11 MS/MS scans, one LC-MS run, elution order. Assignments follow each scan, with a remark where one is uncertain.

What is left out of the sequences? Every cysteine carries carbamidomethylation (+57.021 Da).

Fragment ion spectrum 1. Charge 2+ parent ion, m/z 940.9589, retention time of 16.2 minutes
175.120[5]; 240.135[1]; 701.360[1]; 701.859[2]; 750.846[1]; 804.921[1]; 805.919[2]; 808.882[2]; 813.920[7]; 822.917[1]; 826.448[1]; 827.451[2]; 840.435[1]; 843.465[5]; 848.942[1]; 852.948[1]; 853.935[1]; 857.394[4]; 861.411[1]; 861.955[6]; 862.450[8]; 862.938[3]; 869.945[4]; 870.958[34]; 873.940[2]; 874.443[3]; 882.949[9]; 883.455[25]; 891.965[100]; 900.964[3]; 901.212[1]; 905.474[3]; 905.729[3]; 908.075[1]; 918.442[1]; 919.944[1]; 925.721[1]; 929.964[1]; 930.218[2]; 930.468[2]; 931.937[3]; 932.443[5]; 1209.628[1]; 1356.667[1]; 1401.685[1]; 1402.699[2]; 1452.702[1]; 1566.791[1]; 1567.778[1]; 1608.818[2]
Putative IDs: {"RLS(+79.97)QIGVENTEENRR": "leaning, 70%", "RLSQIGVENT(+79.97)EENRR": "doubtful, 15%"}
The doubt is over which residue is modified.
Matched peaks, assuming the first:
* 175.120 = y1
* 804.921 = b14-H3PO4(2+)
* 813.920 = y14-H3PO4(2+)
* 891.965 = p-H3PO4(2+)
* 918.442 = y7
* 931.937 = p-H2O(2+)
* 932.443 = p-NH3(2+)
* 1209.628 = b11-H3PO4
* 1452.702 = b13-H3PO4
* 1608.818 = b14-H3PO4

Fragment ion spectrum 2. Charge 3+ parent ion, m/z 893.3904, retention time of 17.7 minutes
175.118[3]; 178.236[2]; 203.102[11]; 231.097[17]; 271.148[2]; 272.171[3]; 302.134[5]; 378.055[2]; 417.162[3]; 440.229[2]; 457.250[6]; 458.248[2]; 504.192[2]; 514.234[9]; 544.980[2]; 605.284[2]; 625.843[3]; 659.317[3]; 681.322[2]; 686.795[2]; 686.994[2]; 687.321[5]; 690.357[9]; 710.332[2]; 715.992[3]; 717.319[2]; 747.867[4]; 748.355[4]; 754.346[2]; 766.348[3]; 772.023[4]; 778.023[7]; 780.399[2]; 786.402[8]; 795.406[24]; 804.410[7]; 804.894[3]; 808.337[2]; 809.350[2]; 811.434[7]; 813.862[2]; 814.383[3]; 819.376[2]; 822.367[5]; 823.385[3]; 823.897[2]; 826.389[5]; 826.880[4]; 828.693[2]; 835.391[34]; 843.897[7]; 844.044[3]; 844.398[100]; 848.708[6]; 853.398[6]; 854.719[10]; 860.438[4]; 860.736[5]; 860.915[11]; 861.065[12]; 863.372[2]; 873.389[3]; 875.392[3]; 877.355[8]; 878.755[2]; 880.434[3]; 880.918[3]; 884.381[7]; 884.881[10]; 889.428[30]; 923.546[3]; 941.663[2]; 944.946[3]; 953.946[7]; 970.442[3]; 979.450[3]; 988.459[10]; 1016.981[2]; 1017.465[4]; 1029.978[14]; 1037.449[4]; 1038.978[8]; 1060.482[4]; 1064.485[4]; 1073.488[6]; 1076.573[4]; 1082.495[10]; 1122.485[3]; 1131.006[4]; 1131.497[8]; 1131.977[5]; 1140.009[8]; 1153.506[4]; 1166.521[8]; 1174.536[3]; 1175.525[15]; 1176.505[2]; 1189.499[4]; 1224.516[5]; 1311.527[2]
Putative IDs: {"TEADSTS(+79.97)EGPEDEAQRGQSTHLPR": "confident, 99%"}
Matched peaks:
* 175.118 = y1
* 203.102 = a2
* 231.097 = b2
* 272.171 = y2
* 302.134 = b3
* 417.162 = b4
* 504.192 = b5
* 625.843 = y11(2+)
* 690.357 = y12(2+)
* 747.867 = y13(2+)
* 860.915 = y15(2+)
* 880.434 = y16-H2O(2+)
* 880.918 = y16-NH3(2+)
* 889.428 = y16(2+)
* 944.946 = y17-H2O(2+)
* 953.946 = y17(2+)
* 988.459 = y18-H3PO4(2+)
* 1037.449 = y18(2+)
* 1038.978 = y19-H3PO4(2+)
* 1082.495 = y20-H3PO4(2+)
* 1122.485 = y20-H2O(2+)
* 1131.497 = y20(2+)
* 1140.009 = y21-H3PO4(2+)
* 1175.525 = y22-H3PO4(2+)
* 1224.516 = y22(2+)

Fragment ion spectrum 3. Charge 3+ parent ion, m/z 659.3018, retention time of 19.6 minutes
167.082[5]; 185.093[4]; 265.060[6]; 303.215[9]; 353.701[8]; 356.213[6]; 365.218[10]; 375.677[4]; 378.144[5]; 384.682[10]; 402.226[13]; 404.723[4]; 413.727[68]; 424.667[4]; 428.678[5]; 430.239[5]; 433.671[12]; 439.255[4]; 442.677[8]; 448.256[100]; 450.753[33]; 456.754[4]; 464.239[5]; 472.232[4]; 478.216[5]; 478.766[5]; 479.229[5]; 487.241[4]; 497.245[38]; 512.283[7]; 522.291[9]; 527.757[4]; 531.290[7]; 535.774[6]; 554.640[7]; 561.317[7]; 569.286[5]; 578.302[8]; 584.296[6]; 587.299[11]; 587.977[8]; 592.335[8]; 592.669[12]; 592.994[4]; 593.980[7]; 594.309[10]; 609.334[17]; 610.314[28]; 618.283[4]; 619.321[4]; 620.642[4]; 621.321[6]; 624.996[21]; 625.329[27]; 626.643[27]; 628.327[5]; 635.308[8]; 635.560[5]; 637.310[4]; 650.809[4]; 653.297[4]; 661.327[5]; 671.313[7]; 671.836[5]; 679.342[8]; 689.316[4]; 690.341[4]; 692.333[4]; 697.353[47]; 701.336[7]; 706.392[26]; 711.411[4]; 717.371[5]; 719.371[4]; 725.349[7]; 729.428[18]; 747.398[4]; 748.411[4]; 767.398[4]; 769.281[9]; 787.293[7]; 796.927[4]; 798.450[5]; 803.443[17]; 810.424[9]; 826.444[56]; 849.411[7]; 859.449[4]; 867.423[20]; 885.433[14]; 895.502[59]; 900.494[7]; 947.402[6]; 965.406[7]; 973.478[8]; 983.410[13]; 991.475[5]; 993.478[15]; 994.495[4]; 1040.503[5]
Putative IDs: {"T(+79.97)SSKESSPVPS(+79.97)PTLDRK": "doubtful, 35%", "TSSKESS(+79.97)PVPS(+79.97)PTLDRK": "doubtful, 20%", "TS(+79.97)SKESSPVPS(+79.97)PTLDRK": "doubtful, 15%", "TSS(+79.97)KESSPVPS(+79.97)PTLDRK": "doubtful, 15%"}
The doubt is over which residue is modified.
Matched peaks, assuming the first:
* 303.215 = y2
* 356.213 = y6-H2O(2+)
* 365.218 = y6(2+)
* 433.671 = b8-H2O(2+)
* 442.677 = b8(2+)
* 448.256 = y8-H3PO4(2+)
* 497.245 = y8(2+)
* 626.643 = p-H3PO4(3+)
* 653.297 = p-H2O(3+)
* 689.316 = b7-H3PO4
* 711.411 = y6-H2O
* 729.428 = y6
* 769.281 = b7-H2O
* 787.293 = b7
* 798.450 = y7-H3PO4
* 885.433 = b9-H3PO4
* 895.502 = y8-H3PO4
* 965.406 = b9-H2O
* 983.410 = b9
* 993.478 = y8

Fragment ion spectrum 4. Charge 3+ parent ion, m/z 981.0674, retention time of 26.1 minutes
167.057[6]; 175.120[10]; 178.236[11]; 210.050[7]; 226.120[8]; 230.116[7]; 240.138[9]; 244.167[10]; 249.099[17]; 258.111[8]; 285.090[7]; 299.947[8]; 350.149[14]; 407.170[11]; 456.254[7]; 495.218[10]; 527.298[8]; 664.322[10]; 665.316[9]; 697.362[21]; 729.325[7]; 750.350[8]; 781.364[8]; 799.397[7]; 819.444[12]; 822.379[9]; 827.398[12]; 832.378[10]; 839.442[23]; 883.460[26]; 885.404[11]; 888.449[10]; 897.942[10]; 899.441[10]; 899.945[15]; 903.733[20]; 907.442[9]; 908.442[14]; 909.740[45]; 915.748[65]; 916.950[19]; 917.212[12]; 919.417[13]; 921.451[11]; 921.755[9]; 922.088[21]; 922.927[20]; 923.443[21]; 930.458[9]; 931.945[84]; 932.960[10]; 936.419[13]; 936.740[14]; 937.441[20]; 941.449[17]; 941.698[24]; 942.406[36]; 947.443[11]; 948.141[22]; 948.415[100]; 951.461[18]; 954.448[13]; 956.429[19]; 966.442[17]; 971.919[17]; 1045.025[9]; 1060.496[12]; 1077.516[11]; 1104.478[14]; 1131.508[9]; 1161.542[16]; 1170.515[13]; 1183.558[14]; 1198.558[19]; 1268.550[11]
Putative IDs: {"(-17.03)-QHTGPEEADRPPSMS(+79.97)S(+79.97)HDAAPSGPPSR": "tentative, 45%", "(-17.03)-QHTGPEEADRPPS(+79.97)MS(+79.97)SHDAAPSGPPSR": "doubtful, 25%", "(-17.03)-QHTGPEEADRPPS(+79.97)MSS(+79.97)HDAAPSGPPSR": "doubtful, 15%"}
The doubt is over which residue is modified.
Matched peaks, assuming the first:
* 175.120 = y1
* 240.138 = AAP internal
* 249.099 = b2
* 258.111 = DAA internal
* 350.149 = b3
* 407.170 = b4
* 456.254 = y4
* 697.362 = y7
* 839.442 = y9
* 937.441 = y10-NH3
* 948.415 = p-H3PO4(3+)
* 1104.478 = b10
* 1170.515 = y22-H3PO4(2+)

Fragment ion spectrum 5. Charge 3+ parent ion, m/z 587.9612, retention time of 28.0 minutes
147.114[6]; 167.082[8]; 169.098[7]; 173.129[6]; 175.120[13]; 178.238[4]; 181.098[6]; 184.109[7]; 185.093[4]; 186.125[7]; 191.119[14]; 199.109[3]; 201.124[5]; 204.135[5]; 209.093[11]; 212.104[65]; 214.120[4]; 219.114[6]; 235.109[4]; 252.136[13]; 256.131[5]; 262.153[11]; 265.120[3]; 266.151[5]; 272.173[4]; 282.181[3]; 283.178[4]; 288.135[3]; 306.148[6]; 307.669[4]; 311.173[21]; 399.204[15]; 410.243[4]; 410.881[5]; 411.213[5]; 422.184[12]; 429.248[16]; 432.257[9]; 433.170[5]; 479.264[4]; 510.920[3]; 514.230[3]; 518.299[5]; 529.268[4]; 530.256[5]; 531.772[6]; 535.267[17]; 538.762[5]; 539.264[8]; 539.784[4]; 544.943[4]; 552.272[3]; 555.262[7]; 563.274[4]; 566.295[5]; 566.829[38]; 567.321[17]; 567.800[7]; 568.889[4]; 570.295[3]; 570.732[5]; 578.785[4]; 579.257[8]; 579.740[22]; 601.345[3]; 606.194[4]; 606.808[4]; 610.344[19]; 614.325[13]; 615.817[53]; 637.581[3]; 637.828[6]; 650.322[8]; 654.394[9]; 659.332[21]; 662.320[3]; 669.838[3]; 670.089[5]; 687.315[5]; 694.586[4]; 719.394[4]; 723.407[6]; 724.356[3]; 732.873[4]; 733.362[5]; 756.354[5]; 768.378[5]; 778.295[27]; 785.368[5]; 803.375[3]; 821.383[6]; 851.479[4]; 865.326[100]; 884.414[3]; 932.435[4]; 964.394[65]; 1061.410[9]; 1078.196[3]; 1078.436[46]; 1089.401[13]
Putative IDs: {"EPAFSPALQS(+79.97)PKPQGK": "confident, 99%"}
Matched peaks:
* 147.114 = y1
* 186.125 = y2-H2O
* 199.109 = a2
* 204.135 = y2
* 209.093 = b2-H2O
* 256.131 = SPA internal
* 282.181 = PAL internal
* 288.135 = AFS-H2O internal
* 306.148 = AFS internal
* 410.243 = PALQ internal
* 429.248 = y4
* 514.230 = b5-H2O
* 518.299 = y10-H3PO4(2+)
* 531.772 = y9(2+)
* 544.943 = y15(3+)
* 566.829 = y11-H3PO4(2+)
* 606.808 = y11-H2O(2+)
* 610.344 = y12-H3PO4(2+)
* 615.817 = y11(2+)
* 650.322 = y12-H2O(2+)
* 654.394 = y6
* 659.332 = y12(2+)
* 719.394 = y14-H3PO4(2+)
* 723.407 = y7-H3PO4
* 724.356 = y13-NH3(2+)
* 732.873 = y13(2+)
* 768.378 = y14(2+)
* 803.375 = y7-H2O
* 821.383 = y7
* 851.479 = y8-H3PO4
* 932.435 = y8-NH3

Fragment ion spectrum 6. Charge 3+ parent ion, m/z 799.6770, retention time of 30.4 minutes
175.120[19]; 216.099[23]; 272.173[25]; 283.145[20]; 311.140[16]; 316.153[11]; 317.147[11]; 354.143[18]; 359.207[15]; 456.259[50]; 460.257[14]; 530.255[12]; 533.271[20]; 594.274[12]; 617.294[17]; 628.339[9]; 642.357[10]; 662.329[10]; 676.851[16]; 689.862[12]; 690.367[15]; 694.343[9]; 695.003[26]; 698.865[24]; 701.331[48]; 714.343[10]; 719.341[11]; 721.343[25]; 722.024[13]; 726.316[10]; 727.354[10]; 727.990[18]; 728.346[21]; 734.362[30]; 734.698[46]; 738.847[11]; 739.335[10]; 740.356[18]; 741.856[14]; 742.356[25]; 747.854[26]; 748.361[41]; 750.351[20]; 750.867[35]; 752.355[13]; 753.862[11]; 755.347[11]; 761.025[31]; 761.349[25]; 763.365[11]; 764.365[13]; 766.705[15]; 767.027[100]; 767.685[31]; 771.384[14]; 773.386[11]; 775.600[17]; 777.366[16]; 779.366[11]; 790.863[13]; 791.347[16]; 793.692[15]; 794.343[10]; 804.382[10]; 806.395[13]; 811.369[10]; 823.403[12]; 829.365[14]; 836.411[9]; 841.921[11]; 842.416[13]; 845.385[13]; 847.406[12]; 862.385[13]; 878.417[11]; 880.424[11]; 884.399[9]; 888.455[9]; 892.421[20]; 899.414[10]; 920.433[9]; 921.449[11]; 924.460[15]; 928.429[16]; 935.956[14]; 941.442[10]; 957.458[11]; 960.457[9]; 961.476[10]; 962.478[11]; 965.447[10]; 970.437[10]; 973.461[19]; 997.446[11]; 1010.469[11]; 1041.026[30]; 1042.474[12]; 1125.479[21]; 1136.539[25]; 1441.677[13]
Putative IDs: {"VGECSGPAAVNNSS(+79.97)DTESVPSPR": "doubtful, 30%", "VGECSGPAAVNNSSDT(+79.97)ESVPSPR": "doubtful, 30%", "VGECSGPAAVNNS(+79.97)SDTESVPSPR": "doubtful, 20%", "VGECSGPAAVNNSSDTES(+79.97)VPSPR": "doubtful, 5%"}
The doubt is over which residue is modified.
Matched peaks, assuming the first:
* 175.120 = y1
* 272.173 = y2
* 359.207 = y3
* 456.259 = y4
* 642.357 = y6
* 767.027 = p-H3PO4(3+)
* 771.384 = y15-H3PO4(2+)
* 829.365 = b9
* 928.429 = b10
* 970.437 = y9-NH3
* 1042.474 = b11

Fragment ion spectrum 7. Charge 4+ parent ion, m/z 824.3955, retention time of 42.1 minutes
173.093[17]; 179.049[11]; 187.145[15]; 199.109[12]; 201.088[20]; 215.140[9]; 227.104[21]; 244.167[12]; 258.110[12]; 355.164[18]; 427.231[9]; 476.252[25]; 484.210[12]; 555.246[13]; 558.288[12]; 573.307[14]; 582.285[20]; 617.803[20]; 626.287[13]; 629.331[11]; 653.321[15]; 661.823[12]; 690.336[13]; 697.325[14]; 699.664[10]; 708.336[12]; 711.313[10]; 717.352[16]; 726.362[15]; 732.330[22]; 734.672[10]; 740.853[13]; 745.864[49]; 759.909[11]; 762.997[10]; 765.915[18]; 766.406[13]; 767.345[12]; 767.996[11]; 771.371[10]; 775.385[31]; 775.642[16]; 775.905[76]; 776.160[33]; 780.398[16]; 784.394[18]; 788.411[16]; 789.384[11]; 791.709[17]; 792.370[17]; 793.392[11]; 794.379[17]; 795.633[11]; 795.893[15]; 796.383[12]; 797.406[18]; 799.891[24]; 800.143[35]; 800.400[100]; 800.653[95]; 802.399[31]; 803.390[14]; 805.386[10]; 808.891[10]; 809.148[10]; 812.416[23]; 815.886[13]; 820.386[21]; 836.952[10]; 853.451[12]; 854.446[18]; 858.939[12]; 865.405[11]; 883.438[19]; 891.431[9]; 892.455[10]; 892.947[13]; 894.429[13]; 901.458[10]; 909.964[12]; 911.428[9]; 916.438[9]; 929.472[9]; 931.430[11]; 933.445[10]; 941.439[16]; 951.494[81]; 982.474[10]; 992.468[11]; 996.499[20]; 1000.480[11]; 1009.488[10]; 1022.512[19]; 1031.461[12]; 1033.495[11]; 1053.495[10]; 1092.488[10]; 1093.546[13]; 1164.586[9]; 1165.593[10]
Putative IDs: {"RQQHEQLNEAAQGILTGPGDMS(+79.97)PSASQVHK": "fairly confident, 85%"}
Matched peaks:
* 427.231 = y8(2+)
* 582.285 = b9(2+)
* 617.803 = b10(2+)
* 653.321 = b11(2+)
* 661.823 = y13-H3PO4(2+)
* 708.336 = b12-H2O(2+)
* 717.352 = b12(2+)
* 740.853 = y15-H3PO4(2+)
* 745.864 = b13(2+)
* 789.384 = b6-H2O
* 792.370 = y23(3+)
* 793.392 = b14-H2O(2+)
* 799.891 = p-H3PO4(4+)
* 800.143 = p-H3PO4(4+) iso1
* 800.400 = p-H3PO4(4+) iso2
* 800.653 = p-H3PO4(4+) iso3
* 802.399 = b14(2+)
* 853.451 = y8
* 858.939 = b15(2+)
* 929.472 = b17-NH3(2+)
* 931.430 = y18(2+)
* 1053.495 = y10-H3PO4

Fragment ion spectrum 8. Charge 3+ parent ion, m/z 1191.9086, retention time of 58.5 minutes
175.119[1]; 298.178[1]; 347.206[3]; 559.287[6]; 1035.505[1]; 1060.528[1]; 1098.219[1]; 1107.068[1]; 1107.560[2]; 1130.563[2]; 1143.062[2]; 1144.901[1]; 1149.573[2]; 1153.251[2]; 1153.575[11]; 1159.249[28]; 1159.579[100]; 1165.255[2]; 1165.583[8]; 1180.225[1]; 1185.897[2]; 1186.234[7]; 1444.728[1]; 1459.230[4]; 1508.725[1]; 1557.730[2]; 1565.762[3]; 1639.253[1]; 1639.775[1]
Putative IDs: {"SPLYQECLLAEAEGRPLREPGSSHLGS(+79.97)PDTAR": "tentative, 50%", "SPLYQECLLAEAEGRPLREPGSS(+79.97)HLGSPDTAR": "doubtful, 5%", "SPLYQECLLAEAEGRPLREPGS(+79.97)SHLGSPDTAR": "doubtful, 5%"}
The doubt is over which residue is modified.
Matched peaks, assuming the first:
* 175.119 = y1
* 298.178 = b3
* 347.206 = y3
* 559.287 = y5
* 1035.505 = y19(2+)
* 1107.068 = b19(2+)
* 1107.560 = b19(2+) iso1
* 1159.249 = p-H3PO4(3+)
* 1159.579 = p-H3PO4(3+) iso1
* 1185.897 = p-H2O(3+)
* 1186.234 = p-NH3(3+)
* 1459.230 = b27-H3PO4(2+)

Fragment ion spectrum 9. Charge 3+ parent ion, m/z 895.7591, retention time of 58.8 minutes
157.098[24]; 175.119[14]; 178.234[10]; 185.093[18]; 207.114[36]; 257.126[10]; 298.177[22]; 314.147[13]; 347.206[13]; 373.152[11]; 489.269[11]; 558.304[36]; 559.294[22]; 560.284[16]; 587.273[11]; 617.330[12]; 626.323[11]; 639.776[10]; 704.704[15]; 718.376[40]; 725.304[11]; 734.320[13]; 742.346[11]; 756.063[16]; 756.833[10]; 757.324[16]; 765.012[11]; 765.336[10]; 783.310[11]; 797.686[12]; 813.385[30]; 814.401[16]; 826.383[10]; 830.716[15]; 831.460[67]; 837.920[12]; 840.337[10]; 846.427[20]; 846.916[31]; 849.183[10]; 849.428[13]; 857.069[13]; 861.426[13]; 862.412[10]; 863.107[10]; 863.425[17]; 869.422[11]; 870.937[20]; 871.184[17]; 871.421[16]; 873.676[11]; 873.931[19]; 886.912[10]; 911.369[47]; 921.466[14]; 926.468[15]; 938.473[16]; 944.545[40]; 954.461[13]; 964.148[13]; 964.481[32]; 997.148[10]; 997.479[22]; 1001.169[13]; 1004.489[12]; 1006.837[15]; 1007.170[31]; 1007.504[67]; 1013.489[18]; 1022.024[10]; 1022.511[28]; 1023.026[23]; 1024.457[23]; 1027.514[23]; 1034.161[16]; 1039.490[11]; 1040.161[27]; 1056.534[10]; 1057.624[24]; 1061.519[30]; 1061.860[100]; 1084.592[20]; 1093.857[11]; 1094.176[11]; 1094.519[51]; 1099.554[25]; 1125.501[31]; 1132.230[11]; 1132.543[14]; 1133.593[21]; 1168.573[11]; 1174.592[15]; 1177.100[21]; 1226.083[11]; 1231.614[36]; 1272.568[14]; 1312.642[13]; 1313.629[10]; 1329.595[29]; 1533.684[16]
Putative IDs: {"SFPSRS(+79.97)PSQGDEDSALILTQDNLK": "tentative, 55%", "SFPSRSPS(+79.97)QGDEDSALILTQDNLK": "doubtful, 15%", "SFPS(+79.97)RSPSQGDEDSALILTQDNLK": "doubtful, 10%", "S(+79.97)FPSRSPSQGDEDSALILTQDNLK": "doubtful, 5%"}
The doubt is over which residue is modified.
Matched peaks, assuming the first:
* 207.114 = a2
* 489.269 = y4
* 617.330 = y5
* 718.376 = y6
* 831.460 = y7
* 944.545 = y8
* 1013.489 = b10-H3PO4
* 1057.624 = y9
* 1177.100 = y22-H3PO4(2+)
* 1226.083 = y22(2+)

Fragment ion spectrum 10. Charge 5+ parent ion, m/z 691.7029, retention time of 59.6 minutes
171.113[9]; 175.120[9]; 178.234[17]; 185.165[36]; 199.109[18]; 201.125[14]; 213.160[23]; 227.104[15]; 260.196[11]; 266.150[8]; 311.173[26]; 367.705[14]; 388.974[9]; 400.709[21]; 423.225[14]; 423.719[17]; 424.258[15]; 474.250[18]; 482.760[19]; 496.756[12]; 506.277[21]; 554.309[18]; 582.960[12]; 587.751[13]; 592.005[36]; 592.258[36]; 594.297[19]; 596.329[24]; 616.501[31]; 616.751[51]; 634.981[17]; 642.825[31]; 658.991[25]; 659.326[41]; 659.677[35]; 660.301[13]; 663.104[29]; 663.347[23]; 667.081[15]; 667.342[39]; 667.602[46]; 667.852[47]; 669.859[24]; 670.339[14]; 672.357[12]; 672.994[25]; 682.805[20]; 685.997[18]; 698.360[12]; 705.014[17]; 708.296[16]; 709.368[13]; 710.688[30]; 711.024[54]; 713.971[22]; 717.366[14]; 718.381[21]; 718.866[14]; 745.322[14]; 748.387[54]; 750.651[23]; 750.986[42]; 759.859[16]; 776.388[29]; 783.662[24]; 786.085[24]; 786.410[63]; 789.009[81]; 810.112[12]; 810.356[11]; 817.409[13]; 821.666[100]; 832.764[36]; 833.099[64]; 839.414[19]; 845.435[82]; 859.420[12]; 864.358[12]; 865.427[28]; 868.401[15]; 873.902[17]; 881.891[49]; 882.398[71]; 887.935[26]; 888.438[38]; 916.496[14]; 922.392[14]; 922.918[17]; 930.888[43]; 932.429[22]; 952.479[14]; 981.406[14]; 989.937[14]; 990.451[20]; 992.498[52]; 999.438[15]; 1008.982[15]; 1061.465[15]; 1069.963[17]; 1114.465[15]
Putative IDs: {"FGIHVYQFPECDS(+79.97)DEDEDFKQQDRELK": "fairly confident, 90%"}
Matched peaks:
* 260.196 = y2
* 423.225 = b7(2+)
* 496.756 = b8(2+)
* 554.309 = b5
* 596.329 = y9(2+)
* 709.368 = y11-H2O(2+)
* 717.366 = b6
* 821.666 = y19(3+)
* 845.435 = b7
* 916.496 = y7
* 932.429 = y15-H3PO4(2+)
* 981.406 = y15(2+)
* 989.937 = y16-H3PO4(2+)
* 992.498 = b8
* 1069.963 = y17-H3PO4(2+)

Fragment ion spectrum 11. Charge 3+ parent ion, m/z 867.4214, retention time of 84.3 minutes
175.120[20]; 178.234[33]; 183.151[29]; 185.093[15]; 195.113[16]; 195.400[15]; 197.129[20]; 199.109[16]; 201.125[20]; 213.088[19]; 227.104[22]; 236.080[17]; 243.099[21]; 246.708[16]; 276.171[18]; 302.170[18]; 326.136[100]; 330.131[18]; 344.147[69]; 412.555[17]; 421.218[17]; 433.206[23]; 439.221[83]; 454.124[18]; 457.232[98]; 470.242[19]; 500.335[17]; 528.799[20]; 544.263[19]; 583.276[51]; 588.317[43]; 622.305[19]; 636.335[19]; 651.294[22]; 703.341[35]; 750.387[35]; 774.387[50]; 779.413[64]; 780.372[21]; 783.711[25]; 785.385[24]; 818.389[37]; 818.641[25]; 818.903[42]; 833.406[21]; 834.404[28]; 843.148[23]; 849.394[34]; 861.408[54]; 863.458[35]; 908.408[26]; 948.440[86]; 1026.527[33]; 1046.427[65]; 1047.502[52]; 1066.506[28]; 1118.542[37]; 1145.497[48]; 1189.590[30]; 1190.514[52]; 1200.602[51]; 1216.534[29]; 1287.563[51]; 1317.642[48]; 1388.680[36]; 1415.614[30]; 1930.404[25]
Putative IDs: {"VRLTS(+79.97)PDPEDPLSSYINANYIR": "leaning, 80%", "VRLT(+79.97)SPDPEDPLSSYINANYIR": "doubtful, 10%"}
The doubt is over which residue is modified.
Matched peaks, assuming the first:
* 175.120 = y1
* 636.335 = y5
* 750.387 = y6
* 818.903 = y14-H2O(2+)
* 849.394 = b7
* 861.408 = p-H2O(3+)
* 863.458 = y7
* 1026.527 = y8
* 1066.506 = b19-H2O(2+)
* 1189.590 = b11-H3PO4
* 1190.514 = b10
* 1200.602 = y10
* 1287.563 = b11

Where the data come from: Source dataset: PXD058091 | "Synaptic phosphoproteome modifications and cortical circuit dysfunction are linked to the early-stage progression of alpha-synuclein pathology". Sample species: Mus musculus. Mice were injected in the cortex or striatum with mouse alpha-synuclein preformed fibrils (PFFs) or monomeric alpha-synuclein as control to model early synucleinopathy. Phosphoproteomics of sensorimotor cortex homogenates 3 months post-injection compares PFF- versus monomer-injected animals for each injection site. Cortex homogenized in ammonium bicarbonate with inhibitors, acetone precipitated, reduced/alkylated (iodoethanol), barocycler trypsin digestion, C18 desalting, PolyMAC phosphopeptide enrichment; nanoLC C18 160-min gradient, Orbitrap Fusion Lumos DDA HCD. Conditions of this sample: strain: C57; material: sensorimotor cortex homogenate; treatment: alpha-synuclein preformed fibrils; time: 3 months post-injection; extract: phosphopeptide enrichment (PolyMAC). The peptides result from digestion with trypsin. Mass spectrometer Orbitrap Fusion Lumos, fragmentation HCD.